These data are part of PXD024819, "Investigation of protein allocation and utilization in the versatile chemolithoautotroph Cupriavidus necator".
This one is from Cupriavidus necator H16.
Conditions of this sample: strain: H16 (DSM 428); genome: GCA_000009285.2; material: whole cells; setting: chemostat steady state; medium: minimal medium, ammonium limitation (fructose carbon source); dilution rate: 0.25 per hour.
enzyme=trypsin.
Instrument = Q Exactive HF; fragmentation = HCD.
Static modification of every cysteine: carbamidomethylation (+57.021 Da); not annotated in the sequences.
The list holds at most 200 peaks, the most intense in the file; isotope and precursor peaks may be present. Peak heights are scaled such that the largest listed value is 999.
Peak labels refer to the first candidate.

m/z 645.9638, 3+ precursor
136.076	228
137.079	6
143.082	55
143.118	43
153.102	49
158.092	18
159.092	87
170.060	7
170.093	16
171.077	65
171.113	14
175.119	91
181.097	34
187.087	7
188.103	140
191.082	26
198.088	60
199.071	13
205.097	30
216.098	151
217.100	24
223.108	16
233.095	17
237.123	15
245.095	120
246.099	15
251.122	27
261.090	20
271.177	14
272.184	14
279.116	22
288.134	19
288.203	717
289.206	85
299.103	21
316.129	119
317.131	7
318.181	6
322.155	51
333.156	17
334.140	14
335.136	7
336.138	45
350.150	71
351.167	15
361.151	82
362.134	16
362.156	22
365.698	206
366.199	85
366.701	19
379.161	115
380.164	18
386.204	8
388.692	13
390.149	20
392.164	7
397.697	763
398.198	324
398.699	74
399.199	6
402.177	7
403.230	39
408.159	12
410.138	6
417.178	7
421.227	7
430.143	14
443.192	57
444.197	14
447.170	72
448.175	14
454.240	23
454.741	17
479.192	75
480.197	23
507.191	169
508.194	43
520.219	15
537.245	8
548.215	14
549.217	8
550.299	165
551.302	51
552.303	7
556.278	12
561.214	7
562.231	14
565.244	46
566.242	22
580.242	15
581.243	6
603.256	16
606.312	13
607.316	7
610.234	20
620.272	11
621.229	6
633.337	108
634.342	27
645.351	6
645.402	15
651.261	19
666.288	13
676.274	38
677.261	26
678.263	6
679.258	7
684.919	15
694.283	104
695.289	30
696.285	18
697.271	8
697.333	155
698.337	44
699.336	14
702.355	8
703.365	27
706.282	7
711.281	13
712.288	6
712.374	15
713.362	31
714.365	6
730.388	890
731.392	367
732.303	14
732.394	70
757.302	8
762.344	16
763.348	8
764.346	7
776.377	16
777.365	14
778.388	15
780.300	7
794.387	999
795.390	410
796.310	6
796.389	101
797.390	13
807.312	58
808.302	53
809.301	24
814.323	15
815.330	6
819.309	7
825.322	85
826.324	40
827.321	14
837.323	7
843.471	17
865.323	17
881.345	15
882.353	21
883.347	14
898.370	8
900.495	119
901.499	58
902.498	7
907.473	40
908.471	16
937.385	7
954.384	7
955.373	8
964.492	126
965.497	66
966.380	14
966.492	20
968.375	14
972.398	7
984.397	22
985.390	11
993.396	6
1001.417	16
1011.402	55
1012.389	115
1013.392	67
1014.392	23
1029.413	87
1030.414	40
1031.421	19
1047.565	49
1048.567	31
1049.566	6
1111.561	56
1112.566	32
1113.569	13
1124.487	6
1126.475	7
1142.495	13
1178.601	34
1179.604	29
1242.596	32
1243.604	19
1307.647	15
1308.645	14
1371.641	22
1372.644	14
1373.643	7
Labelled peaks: 175.119 is y1 | 288.203 is y2 | 403.230 is y3 | 550.299 is y4 | 697.333 is y5 | 794.387 is y6 | 397.697 is y6²⁺ | 907.473 is y7 | 454.240 is y7²⁺ | 964.492 is y8 | 1111.561 is y9 | 1242.596 is y10 | 1371.641 is y11 | 216.098 is b2 | 379.161 is b3 | 565.244 is b4 | 694.283 is b5 | 825.322 is b6 | 972.398 is b7 | 1029.413 is b8 | 1142.495 is b9 | 158.092 is y1-NH3 | 271.177 is y2-NH3 | 386.204 is y3-NH3 | 633.337 is y5-CH4SO | 730.388 is y6-CH4SO | 776.377 is y6-H2O | 777.365 is y6-NH3 | 365.698 is y6-CH4SO²⁺ | 388.692 is y6-H2O²⁺ | 843.471 is y7-CH4SO | 900.495 is y8-CH4SO | 1047.565 is y9-CH4SO | 1178.601 is y10-CH4SO | 1307.647 is y11-CH4SO | 198.088 is b2-H2O | 199.071 is b2-NH3 | 361.151 is b3-H2O | 362.134 is b3-NH3 | 548.215 is b4-NH3 | 676.274 is b5-H2O | 677.261 is b5-NH3 | 807.312 is b6-H2O | 808.302 is b6-NH3 | 954.384 is b7-H2O | 955.373 is b7-NH3 | 1011.402 is b8-H2O | 1012.389 is b8-NH3 | 1124.487 is b9-H2O | 188.103 is a2 | 351.167 is a3 | 537.245 is a4 | 666.288 is a5 | 1001.417 is a8 | 143.118 is internal-GL-CO | 171.113 is internal-GL | 205.097 is internal-FG | 217.100 is internal-PM[+15.9949]-CO | 233.095 is internal-EM-CO | 245.095 is internal-PM[+15.9949] | 251.122 is internal-MF-CO | 261.090 is internal-EM | 279.116 is internal-MF | 288.134 is internal-WE-CO | 316.129 is internal-WE | 318.181 is internal-FGL | 322.155 is internal-YW-CO | 336.138 is internal-MFG | 350.150 is internal-YW | 390.149 is internal-EMF-H2O | 392.164 is internal-PM[+15.9949]F | 408.159 is internal-EMF | 410.138 is internal-M[+15.9949]FD | 447.170 is internal-WEM | 479.192 is internal-YWE | 507.191 is internal-PM[+15.9949]FD | 580.242 is internal-TYWE | 610.234 is internal-YWEM | 620.272 is internal-PM[+15.9949]FDL | 136.076 is imm Y | 159.092 is imm W | 137.079 is imm Y+i | 246.099 is internal-PM[+15.9949]+i | 289.206 is y2+i | 317.131 is internal-WE+i | 362.156 is b3-H2O+i | 366.199 is y6-CH4SO²⁺+i | 366.701 is y6-CH4SO²⁺+2i | 380.164 is b3+i | 398.198 is y6²⁺+i | 398.699 is y6²⁺+2i | 399.199 is y6²⁺+3i | 448.175 is internal-WEM+i | 454.741 is y7²⁺+i | 480.197 is internal-YWE+i | 508.194 is internal-PM[+15.9949]FD+i | 549.217 is b4-NH3+i | 551.302 is y4+i | 552.303 is y4+2i | 566.242 is b4+i | 581.243 is internal-TYWE+i | 634.342 is y5-CH4SO+i | 678.263 is b5-NH3+i | 695.289 is b5+i | 698.337 is y5+i | 699.336 is y5+2i | 731.392 is y6-CH4SO+i | 732.394 is y6-CH4SO+2i | 795.390 is y6+i | 796.389 is y6+2i | 797.390 is y6+3i | 809.301 is b6-NH3+i | 826.324 is b6+i | 827.321 is b6+2i | 901.499 is y8-CH4SO+i | 902.498 is y8-CH4SO+2i | 908.471 is y7+i | 965.497 is y8+i | 966.492 is y8+2i | 1013.392 is b8-NH3+i | 1014.392 is b8-NH3+2i | 1030.414 is b8+i | 1031.421 is b8+2i | 1048.567 is y9-CH4SO+i | 1049.566 is y9-CH4SO+2i | 1112.566 is y9+i | 1113.569 is y9+2i | 1179.604 is y10-CH4SO+i | 1243.604 is y10+i | 1308.645 is y11-CH4SO+i | 1372.644 is y11+i | 1373.643 is y11+2i
Match: NTYWEMFGLPM[+15.9949]FDLR (confident, 99%)
PTMs: oxidation on M11; Elemental formula: C90H126N20O24S2; Theoretical neutral mass: 1934.8695 Da; Error: +0.0 ppm; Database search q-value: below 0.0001; Measured neutral mass: 1934.870 Da; Residues whose order the peaks leave open: N1-T2